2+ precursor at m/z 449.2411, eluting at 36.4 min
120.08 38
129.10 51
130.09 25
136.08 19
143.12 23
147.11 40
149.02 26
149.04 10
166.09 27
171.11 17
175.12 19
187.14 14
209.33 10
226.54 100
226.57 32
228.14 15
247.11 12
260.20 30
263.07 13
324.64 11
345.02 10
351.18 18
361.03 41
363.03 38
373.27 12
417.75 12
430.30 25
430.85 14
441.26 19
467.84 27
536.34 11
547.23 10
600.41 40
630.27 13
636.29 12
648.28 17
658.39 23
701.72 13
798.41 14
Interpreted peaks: 147.11: y1; 260.20: y2; 536.34: y4; 798.41: y6; 247.11: b2; 129.10: y1-H2O; 130.09: y1-NH3; 136.08: Y immonium
Peptide: VM[+15.9949]DYLIK 0.99
Monoisotopic mass: 896.4677 Da | Error: -0.1 ppm | Backbone bonds with an ion: 5 of 6 | Observed mass: 896.468 Da
Further peaks fit a co-eluting peptide: DM[+15.9949]RQTVAVGIIK/3 at m/z 449.59, with 263.07: b2; 430.30: y4; 547.23: b4; 600.41: y6; 648.28: b5

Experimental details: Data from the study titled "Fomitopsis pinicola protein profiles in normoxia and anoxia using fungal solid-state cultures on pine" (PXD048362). The sample under study is from Fomitopsis pinicola. Digestion enzyme: trypsin. Run on Orbitrap Exploris 480.